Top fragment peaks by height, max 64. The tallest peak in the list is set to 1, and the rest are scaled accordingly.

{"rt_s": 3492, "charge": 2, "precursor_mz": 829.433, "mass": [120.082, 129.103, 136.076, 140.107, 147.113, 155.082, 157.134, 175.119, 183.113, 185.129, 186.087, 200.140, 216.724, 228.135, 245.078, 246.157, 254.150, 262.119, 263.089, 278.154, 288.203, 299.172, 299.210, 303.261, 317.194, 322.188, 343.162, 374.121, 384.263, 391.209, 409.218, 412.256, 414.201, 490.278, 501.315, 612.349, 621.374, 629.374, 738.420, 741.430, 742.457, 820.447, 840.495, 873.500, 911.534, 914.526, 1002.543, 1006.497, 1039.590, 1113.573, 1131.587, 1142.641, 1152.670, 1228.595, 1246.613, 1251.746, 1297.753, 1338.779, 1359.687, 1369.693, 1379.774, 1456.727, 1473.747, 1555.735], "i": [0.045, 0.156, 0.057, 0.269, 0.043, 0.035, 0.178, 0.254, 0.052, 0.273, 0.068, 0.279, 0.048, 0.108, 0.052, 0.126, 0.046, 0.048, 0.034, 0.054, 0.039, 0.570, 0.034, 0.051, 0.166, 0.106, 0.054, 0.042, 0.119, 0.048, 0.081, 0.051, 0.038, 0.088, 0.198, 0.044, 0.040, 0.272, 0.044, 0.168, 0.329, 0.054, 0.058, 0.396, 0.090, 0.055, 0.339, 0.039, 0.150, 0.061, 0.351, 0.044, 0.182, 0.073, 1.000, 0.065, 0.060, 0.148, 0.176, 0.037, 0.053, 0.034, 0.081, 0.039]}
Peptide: LANIDEEMLQK[Propionyl]AAR
ID confidence: 0.90
Modified residues: propionylation on K11
Chemical formula: C70H120N20O24S
Calculated monoisotopic mass: 1656.8505 Da
Matched intensity: 68%
Backbone bonds with an ion: 12 of 13
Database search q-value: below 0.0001
Organism: Homo sapiens
Residues the ladder does not order: L1-A2
Peak assignments:
m/z 157.134: a2
m/z 175.119: y1
m/z 185.129: b2
m/z 186.087: internal-AN
m/z 200.140: internal-NI-28
m/z 228.135: internal-NI
m/z 245.078: internal-DE
m/z 246.157: y2
m/z 299.172: b3
m/z 317.194: y3
m/z 343.162: internal-NID
m/z 374.121: internal-DEE
m/z 384.263: a4
m/z 412.256: b4
m/z 414.201: internal-ANID
m/z 501.315: y4
m/z 612.349: y5-17
m/z 629.374: y5
m/z 742.457: y6
m/z 873.500: y7
m/z 1002.543: y8
m/z 1113.573: y9-18
m/z 1131.587: y9
m/z 1228.595: y10-18
m/z 1246.613: y10
m/z 1359.687: y11
m/z 1456.727: y12-17
m/z 1473.747: y12

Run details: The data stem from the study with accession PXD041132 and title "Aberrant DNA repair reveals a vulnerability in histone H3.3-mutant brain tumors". The analysed material came from Homo sapiens. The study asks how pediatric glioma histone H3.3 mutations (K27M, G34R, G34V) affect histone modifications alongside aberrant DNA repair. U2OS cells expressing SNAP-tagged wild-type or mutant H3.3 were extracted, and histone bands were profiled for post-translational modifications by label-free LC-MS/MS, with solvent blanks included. Total extracts run on SDS-PAGE; histone and SNAP-H3.3 bands excised, propionylated, trypsin digested, C8 StageTip cleaned; C18 nanoLC 50-min gradient, Q Exactive HF DDA top10. Protease: trypsin. MS2 spectra: HCD, acquired on Q Exactive HF.